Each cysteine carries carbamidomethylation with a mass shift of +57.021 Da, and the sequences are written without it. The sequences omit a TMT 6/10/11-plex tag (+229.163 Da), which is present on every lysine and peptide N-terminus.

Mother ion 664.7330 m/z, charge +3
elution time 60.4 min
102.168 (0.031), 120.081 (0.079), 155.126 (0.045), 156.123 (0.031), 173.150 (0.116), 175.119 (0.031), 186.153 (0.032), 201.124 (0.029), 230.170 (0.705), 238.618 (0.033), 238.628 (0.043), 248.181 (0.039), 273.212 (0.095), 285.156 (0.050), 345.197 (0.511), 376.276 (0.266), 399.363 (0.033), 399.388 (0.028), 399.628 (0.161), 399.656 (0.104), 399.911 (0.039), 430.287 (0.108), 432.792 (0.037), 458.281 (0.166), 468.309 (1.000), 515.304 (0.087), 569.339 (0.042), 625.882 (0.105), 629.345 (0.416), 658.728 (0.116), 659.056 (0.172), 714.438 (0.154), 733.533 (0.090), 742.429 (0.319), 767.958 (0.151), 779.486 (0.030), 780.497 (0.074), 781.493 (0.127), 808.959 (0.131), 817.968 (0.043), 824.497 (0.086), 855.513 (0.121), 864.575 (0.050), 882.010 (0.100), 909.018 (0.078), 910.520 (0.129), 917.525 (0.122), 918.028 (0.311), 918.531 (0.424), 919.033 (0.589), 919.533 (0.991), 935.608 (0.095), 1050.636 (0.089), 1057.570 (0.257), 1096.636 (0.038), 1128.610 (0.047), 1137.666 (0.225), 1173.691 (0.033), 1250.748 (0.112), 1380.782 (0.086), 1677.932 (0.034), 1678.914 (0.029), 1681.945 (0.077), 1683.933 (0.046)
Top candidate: DIGNIISDAMKK - secure
Molecular formula: C79[13C]12H157N18[15N]3O25S; Monoisotopic mass: 1991.1694 Da; Bonds covered: 11 of 11; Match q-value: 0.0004; Observed mass: 1991.177 Da
Interpreted peaks:
102.168 (0.031) "?", 120.081 (0.079) "?", 155.126 (0.045) "?", 156.123 (0.031) "?", 173.150 (0.116) "?", 175.119 (0.031) "?", 186.153 (0.032) "?", 201.124 (0.029) "internal IS", 230.170 (0.705) "cleaved tag", 238.618 (0.033) "?", 238.628 (0.043) "?", 248.181 (0.039) "?", 273.212 (0.095) "?", 285.156 (0.050) "internal IGN", 345.197 (0.511) "b1", 376.276 (0.266) "y1", 399.363 (0.033) "?", 399.388 (0.028) "?", 399.628 (0.161) "?", 399.656 (0.104) "?", 399.911 (0.039) "?", 430.287 (0.108) "a2", 432.792 (0.037) "y3 2+", 458.281 (0.166) "b2", 468.309 (1.000) "y4 2+", 515.304 (0.087) "b3", 569.339 (0.042) "y6 2+", 625.882 (0.105) "y7 2+", 629.345 (0.416) "b4", 658.728 (0.116) "precursor-H2O 3+", 659.056 (0.172) "precursor-NH3 3+", 714.438 (0.154) "a5", 733.533 (0.090) "y2", 742.429 (0.319) "b5", 767.958 (0.151) "y10 2+", 779.486 (0.030) "?", 780.497 (0.074) "?", 781.493 (0.127) "?", 808.959 (0.131) "b11 2+", 817.968 (0.043) "?", 824.497 (0.086) "y11 2+", 855.513 (0.121) "b6", 864.575 (0.050) "y3", 882.010 (0.100) "?", 909.018 (0.078) "?", 910.520 (0.129) "?", 917.525 (0.122) "?", 918.028 (0.311) "?", 918.531 (0.424) "?", 919.033 (0.589) "?", 919.533 (0.991) "?", 935.608 (0.095) "y4", 1050.636 (0.089) "y5", 1057.570 (0.257) "b8", 1096.636 (0.038) "?", 1128.610 (0.047) "b9", 1137.666 (0.225) "y6", 1173.691 (0.033) "?", 1250.748 (0.112) "y7", 1380.782 (0.086) "?", 1677.932 (0.034) "?", 1678.914 (0.029) "?", 1681.945 (0.077) "?", 1683.933 (0.046) "?"

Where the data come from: Organism(s): Rattus norvegicus. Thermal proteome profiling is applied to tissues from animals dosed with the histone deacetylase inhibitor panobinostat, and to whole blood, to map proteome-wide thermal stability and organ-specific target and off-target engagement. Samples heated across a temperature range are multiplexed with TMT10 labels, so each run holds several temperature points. Proteolysis was carried out with trypsin. Fragmentation was carried out by HCD, with Q Exactive as the instrument.